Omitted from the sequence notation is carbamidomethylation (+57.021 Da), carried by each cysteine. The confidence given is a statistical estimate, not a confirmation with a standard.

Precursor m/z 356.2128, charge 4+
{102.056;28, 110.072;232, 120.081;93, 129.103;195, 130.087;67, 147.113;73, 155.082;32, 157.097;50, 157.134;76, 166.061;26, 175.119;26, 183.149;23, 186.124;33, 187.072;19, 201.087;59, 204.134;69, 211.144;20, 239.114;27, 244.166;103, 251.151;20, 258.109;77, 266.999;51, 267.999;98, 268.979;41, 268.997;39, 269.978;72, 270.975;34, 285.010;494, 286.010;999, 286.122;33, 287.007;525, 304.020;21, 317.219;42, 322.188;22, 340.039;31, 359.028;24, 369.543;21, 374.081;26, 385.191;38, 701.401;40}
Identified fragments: y1 +K 147.113 | y2 +G 204.134 | y3 +I 317.219 | y7 701.401 | y1-H2O 129.103 | y1-NH3 130.087 | y2-H2O 186.124 | a2 157.134 | imm. H 110.072
Ranked matches: {"IAIHTGKPGMVIGK": "fairly confident, 90%"}
Modifications: none
Error: -0.2 ppm
Intensity explained: 21%
Backbone bonds with an ion: 4 of 13
Source protein: Small ribosomal subunit protein uS3 (rpsC, P66552)
Protein positions: 65-78
Species: Staphylococcus aureus
Neutral mass: 1420.822 Da
Peptide ends: one end was not made by the enzyme
Order taken from the database: I1-K7, P8-V11

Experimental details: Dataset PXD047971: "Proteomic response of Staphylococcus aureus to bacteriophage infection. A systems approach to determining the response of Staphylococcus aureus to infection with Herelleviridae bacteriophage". The sample under study is from Staphylococcus aureus. The sample: strain: SA191REV (sequence type 239); material: cells; medium: LB. Digestion enzyme: trypsin. Data acquired on Q Exactive HF.